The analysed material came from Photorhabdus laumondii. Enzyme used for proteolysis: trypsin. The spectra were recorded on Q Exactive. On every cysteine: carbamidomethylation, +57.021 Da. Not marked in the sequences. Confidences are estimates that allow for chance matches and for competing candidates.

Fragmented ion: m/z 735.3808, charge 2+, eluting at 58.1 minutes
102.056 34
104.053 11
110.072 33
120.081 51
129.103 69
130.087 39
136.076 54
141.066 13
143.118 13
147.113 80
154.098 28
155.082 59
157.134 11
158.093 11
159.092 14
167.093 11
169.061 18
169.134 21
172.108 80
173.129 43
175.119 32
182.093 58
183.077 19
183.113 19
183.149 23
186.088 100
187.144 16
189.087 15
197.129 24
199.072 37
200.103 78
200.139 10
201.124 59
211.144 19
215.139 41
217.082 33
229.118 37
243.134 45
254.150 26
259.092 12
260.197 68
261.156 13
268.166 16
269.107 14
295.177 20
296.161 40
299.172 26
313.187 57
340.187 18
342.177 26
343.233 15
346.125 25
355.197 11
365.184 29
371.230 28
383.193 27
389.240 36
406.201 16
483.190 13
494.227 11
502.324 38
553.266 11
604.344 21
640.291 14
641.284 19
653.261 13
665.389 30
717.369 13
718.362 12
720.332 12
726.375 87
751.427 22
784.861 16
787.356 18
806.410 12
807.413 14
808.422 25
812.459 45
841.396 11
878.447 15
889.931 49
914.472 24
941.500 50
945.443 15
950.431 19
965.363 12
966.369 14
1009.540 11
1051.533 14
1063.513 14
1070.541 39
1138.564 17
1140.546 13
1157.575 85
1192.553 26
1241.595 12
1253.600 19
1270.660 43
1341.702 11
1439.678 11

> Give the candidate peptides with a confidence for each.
{"QALSEEFYLELK": "99%"}

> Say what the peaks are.
- imm E, 102.056
- imm F, 120.081
- y1-H2O+, 129.103
- y1-NH3+, 130.087
- imm Y, 136.076
- y1+, 147.113
- a2+, 172.108
- LS-CO internal, 173.129
- b2-H2O+, 182.093
- b2-NH3+, 183.077
- LS-H2O internal, 183.113
- SE-CO internal, 189.087
- SE-H2O internal, 199.072
- b2+, 200.103
- LS internal, 201.124
- LE-CO internal, 215.139
- SE internal, 217.082
- LE internal, 243.134
- EE internal, 259.092
- y2+, 260.197
- b3-H2O+, 295.177
- b3-NH3+, 296.161
- b3+, 313.187
- SEE internal, 346.125
- y3-H2O+, 371.230
- b4-NH3+, 383.193
- y3+, 389.240
- YLE internal, 406.201
- y4+, 502.324
- EFYL internal, 553.266
- b6-H2O+, 640.291
- b6-NH3+, 641.284
- y5+, 665.389
- parent-H2O++, 726.375
- b7-H2O+, 787.356
- y6+, 812.459
- y7+, 941.500
- b8-H2O+, 950.431
- b9-H2O+, 1063.513
- y8+, 1070.541
- y9-NH3+, 1140.546
- y9+, 1157.575
- b10-H2O+, 1192.553
- y10+, 1270.660
- y11+, 1341.702

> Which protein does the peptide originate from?
Bifunctional aspartokinase/homoserine dehydrogenase (thrA, A0A6L9JP66), residues 372 to 383.

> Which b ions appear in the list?
b2 and b3.

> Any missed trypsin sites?
None.